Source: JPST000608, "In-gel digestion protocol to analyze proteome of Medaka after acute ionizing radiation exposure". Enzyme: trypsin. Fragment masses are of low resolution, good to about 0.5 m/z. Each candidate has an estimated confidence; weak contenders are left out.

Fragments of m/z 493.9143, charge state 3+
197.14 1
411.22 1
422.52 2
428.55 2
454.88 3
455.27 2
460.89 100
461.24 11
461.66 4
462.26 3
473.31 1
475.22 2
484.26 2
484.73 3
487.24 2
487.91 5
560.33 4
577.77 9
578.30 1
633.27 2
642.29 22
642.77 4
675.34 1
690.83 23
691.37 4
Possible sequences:
1. VPEGERHDSAVQR | near certain
Mods: none
Elemental formula: C60H98N22O22
Theoretical neutral mass: 1478.7226 Da
Matched intensity: 78%
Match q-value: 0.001
Precursor neutral mass: 1478.721 Da
Order not shown by the fragments: G4-E5, R6-H7, S9-R13
Peak assignments: y5 at 560.33, y6 at 675.34, y8^2 at 484.73, y10^2 at 577.77, y11^2 at 642.29, y12^2 at 690.83, b8^2 at 460.89, y11-H2O^2 at 633.27, a5 at 484.26